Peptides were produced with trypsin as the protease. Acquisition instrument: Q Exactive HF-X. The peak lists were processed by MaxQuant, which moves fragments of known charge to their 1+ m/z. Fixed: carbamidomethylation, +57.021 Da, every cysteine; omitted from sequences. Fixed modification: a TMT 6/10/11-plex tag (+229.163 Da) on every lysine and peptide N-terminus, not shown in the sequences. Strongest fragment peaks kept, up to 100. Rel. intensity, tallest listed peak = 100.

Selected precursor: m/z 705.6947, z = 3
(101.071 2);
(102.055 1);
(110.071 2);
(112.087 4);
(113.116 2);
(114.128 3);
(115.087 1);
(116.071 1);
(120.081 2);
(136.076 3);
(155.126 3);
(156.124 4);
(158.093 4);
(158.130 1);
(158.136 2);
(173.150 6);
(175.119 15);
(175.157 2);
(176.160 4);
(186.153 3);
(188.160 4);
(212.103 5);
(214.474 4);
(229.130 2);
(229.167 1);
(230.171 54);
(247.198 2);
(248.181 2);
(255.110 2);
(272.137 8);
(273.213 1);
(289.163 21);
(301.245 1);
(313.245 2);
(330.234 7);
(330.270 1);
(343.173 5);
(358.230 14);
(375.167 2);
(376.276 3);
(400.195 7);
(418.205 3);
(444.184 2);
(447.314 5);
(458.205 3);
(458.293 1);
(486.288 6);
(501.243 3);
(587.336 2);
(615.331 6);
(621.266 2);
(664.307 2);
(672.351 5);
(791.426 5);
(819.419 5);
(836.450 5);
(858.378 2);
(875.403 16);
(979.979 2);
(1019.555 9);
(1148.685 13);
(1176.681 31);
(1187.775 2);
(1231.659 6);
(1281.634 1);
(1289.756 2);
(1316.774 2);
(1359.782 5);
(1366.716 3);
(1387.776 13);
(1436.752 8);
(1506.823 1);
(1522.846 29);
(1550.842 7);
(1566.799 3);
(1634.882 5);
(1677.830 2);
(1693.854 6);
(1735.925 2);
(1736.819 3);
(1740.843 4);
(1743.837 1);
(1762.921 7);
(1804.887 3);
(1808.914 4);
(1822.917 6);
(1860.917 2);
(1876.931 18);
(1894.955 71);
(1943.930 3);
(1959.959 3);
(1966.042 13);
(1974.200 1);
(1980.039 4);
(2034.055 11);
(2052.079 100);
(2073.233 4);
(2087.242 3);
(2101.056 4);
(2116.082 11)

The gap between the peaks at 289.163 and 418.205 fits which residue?
The observed gap, 129.042, agrees with the residue mass of glutamate (E), 129.043.

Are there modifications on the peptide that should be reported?
Yes. On the peptide: oxidation on M10.

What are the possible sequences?
* QQEGFKPNYM[Oxidation]ENR (high, 99%)

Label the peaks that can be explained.
imm(Q) at 101.07; imm(E) at 102.06; imm(R-NH3) at 112.09; imm(F) at 120.08; imm(Y) at 136.08; y1-NH3 at 158.09; y1 at 175.12; tag ion at 230.17; y2-NH3 at 272.14; y2 at 289.16; a1 at 330.23; b1 at 358.23; internal PNY at 375.17; y3-H2O at 400.20; y3 at 418.21; a2 at 458.29; b2 at 486.29; y4-CH4SO at 501.24; a3 at 587.34; b3 at 615.33; y5-CH4SO at 664.31; b4 at 672.35; a5 at 791.43; b5 at 819.42; y7-CH4SO at 875.40; a6 at 1148.69; b6 at 1176.68; a8 at 1359.78; b8 at 1387.78; y10-CH4SO at 1436.75; a9 at 1522.85; b9 at 1550.84; y12-CH4SO at 1693.85; b11-CH4SO at 1762.92; b11-H2O at 1808.91